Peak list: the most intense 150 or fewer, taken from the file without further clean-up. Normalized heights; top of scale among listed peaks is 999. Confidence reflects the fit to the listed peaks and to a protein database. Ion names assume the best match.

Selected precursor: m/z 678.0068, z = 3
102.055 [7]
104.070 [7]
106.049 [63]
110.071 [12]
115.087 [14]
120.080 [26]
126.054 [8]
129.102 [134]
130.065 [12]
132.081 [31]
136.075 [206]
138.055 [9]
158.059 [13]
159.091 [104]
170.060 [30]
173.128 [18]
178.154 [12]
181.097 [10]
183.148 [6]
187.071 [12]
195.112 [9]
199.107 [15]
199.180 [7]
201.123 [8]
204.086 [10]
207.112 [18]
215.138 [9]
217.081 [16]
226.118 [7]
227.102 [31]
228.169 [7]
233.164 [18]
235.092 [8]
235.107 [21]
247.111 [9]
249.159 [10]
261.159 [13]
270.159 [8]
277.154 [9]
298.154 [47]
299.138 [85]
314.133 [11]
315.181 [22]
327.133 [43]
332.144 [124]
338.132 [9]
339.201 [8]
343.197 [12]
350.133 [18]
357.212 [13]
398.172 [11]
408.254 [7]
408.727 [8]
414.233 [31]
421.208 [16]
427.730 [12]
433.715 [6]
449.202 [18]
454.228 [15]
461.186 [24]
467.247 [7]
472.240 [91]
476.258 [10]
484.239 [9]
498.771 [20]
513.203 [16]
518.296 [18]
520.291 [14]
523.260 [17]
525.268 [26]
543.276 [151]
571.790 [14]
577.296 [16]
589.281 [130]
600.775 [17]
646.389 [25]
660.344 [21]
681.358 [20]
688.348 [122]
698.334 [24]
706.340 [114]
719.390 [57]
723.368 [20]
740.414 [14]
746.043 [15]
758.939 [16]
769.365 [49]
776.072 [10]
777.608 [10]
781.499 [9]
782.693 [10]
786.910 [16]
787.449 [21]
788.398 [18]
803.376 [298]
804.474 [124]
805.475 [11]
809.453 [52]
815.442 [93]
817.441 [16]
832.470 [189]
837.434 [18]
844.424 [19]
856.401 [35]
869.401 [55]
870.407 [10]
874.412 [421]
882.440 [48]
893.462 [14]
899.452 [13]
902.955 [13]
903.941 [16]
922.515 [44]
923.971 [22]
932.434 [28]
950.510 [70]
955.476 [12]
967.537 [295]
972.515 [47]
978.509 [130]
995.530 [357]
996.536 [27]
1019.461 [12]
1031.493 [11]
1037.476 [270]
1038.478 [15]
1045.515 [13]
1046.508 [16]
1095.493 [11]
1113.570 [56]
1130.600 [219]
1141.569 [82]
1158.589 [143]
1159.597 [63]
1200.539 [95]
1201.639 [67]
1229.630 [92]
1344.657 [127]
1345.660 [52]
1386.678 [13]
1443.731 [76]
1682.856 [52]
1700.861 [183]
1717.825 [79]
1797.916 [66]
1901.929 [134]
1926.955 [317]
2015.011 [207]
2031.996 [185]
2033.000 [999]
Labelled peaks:
mz,ion
874.412,y8
995.530,b7
1926.955,b15
803.376,y7
967.537,a7
1037.476,y9
1130.600,a8
136.075,Y immonium
832.470,b6
2031.996,precursor
1700.861,b13
1158.589,b8
589.281,y5
978.509,b7-NH3
1344.657,b10
332.144,y3
804.474,a6
688.348,y6
159.091,W immonium
1200.539,y10
815.442,b6-NH3
1229.630,b9
472.240,int DVKE
299.138,int YY-CO
1141.569,b8-NH3
1717.825,y14
1443.731,b11
1201.639,a9
1797.916,b14
106.049,y1
1159.597,b8 M+1
719.390,b5
1345.660,b10 M+1
1682.856,b13-H2O
298.154,b2-NH3
327.133,int YY
856.401,y8-H2O
414.233,int ADVK
227.102,int EP
996.536,b7 M+1
120.080,F immonium
461.186,y4
315.181,b2
235.107,int YA
207.112,int YA-CO
449.202,int YADV
518.296,int KEFI
350.133,int YAD
233.164,int FI-CO
600.775,y10^2
217.081,y2-H2O
1038.478,y9 M+1
199.107,int EP-CO
357.212,int VKE
261.159,int FI
1019.461,y9-H2O
187.071,int AD
955.476,b15-NH3^2
343.197,int DVK
314.133,y3-H2O
805.475,a6 M+1
398.172,int YYA
249.159,int IY-CO
277.154,int IY
484.239,int KEPE
339.201,int VKE-H2O
235.092,y2
102.055,E immonium
228.169,int VK
Sequence: WKKEFIYYADVKEPES (prob. 0.99)
PTMs: none
Cleavages seen: 12 of 15
Taxon: Bos taurus
Measured neutral mass: 2030.999 Da
Residues the ladder does not order: W1-K2, K3-F5

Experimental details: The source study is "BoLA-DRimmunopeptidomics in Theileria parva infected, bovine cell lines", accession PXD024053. The sample comes from Bos taurus. Cell lysis, BoLA-I depletion then BoLA-DR immunoaffinity capture (ILA-21), acid elution, RP-HPLC fractionation with odd/even pooling; nanoLC-MS/MS on PepMap C18, HCD top20 on Orbitrap Fusion Lumos or Q Exactive HF-X. The analysis was done without digesting the sample with a protease.